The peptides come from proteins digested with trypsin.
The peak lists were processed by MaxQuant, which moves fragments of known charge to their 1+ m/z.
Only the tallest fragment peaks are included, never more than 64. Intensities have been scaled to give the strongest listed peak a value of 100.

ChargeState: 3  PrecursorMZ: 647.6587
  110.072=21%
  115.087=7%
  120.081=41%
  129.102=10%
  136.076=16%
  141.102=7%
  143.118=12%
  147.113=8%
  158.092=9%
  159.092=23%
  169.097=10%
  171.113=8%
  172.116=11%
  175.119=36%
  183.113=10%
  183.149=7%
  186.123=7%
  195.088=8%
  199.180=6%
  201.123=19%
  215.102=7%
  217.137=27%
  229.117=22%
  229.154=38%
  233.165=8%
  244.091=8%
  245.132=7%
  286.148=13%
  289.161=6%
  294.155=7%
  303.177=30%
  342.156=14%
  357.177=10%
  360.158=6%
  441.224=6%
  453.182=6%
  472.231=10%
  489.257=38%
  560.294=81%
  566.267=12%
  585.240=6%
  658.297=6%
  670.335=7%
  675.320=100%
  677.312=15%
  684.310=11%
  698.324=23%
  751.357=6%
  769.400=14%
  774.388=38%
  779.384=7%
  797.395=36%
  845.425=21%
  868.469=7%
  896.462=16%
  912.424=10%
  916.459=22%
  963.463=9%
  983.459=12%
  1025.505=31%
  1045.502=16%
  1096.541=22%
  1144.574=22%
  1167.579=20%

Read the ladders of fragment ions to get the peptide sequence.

From precursor m/z 647.6587 and charge 3+, the neutral mass comes to 1939.954 Da.

The y series is read from the C-terminus and starts from water plus a proton (19.018):
y1 175.119: +156.101 = R
y? 303.177: +128.058 = a mass that would fit Q, or A + G
y? 489.257: +186.080 = W
y? 560.294: +71.037 = A
y? 675.320: +115.026 = D
y? 774.388: +99.068 = V
y? 845.425: +71.037 = A
y? 916.459: +71.034 = A
y? 1045.502: +129.043 = E
y? 1144.574: +99.072 = V
What remains between the final y ion and the whole peptide (MH+)? 796.39 = a gap, left open

Series: b; read from: N-terminus; start: a proton (1.007):
b2 229.117: +228.110 = a mass that would fit D + L/I, or E + V, or M + P
b3 357.177: +128.060 = Q
b? 698.324: +341.147 = a gap, left open
b? 797.395: +99.071 = V
b? 896.462: +99.067 = V
b? 1025.505: +129.043 = E
b? 1096.541: +71.036 = A
b? 1167.579: +71.038 = A

The steps fix [gap 228.110]Q[gap 341.147]VVEAAVDAW[gap 128.058]R, where a mass stands for residues that they leave open.

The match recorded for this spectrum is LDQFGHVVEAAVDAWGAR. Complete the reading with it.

228.110 Da is LD, whose residues add up to 228.111.
341.147 Da is FGH, whose residues add up to 341.149.
128.058 Da is GA, whose residues add up to 128.059.
The peptide's calculated mass is 1939.954 Da.

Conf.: 99%
Ion assignments:
675.320	y6
560.294	y5
120.081	Imm-F
489.257	y4
774.388	y7
797.395	b7
175.119	y1
1025.505	b9
303.177	y3
698.324	b6
159.092	Imm-W
1096.541	b10
229.117	b2
1144.574	y11
916.459	y9
845.425	y8
110.072	Imm-H
1167.579	b11
201.123	a2
1045.502	y10
896.462	b8
769.400	a7
342.156	int FGH
286.148	y3-NH3
143.118	int AV-CO
357.177	b3
472.231	y4-NH3
158.092	y1-NH3
195.088	int GH
171.113	int AV
244.091	int DQ
779.384	b7-H2O
294.155	int GHV
868.469	a8
670.335	a6
215.102	int VD
245.132	y4 2+
441.224	int FGHV
658.297	y6-NH3